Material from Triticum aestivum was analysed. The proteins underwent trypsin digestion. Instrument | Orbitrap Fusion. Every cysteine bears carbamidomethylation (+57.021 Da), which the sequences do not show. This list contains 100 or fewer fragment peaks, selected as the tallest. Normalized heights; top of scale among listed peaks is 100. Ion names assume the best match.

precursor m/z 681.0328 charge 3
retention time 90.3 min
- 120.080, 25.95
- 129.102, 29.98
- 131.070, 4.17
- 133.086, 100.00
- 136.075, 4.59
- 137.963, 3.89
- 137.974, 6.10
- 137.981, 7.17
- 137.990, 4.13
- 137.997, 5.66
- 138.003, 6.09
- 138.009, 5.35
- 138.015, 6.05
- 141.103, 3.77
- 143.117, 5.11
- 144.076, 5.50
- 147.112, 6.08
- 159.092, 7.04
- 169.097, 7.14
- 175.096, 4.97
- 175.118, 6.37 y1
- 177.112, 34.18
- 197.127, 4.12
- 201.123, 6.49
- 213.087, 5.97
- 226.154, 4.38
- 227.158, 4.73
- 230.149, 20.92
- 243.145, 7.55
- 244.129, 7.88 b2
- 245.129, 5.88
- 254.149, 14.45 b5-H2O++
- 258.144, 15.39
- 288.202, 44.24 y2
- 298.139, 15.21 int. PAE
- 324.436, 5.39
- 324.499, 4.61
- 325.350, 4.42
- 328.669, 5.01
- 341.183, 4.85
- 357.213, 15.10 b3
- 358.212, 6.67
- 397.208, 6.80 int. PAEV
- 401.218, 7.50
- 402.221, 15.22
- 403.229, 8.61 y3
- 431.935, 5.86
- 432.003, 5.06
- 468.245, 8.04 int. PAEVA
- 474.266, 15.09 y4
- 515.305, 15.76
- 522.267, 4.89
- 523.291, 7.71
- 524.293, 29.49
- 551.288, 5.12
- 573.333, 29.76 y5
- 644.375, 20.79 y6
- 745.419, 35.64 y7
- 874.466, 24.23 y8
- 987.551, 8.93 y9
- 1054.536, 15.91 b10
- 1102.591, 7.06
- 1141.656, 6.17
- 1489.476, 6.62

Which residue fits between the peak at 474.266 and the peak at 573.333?
The residue matching the gap of 99.067 is valine (V), residue mass 99.068.

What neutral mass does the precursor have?
It comes to 2040.077 Da, via (m/z − 1.00728) × 3.

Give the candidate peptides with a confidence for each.
1) DKIPAEVATEIETAVADLR: 99%

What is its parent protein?
Heat shock 70 kDa protein, mitochondrial (LOC123070845, A0A9R1JV72), residues 600 to 618 (not unique: other genes encoding it, 4).

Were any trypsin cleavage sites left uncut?
missed=1; after K2.

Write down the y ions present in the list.
y1, y2, y3, y4, y5, y6, y7, y8 and y9.

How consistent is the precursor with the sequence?
The expected m/z is 681.0319, making the error +1.3 ppm.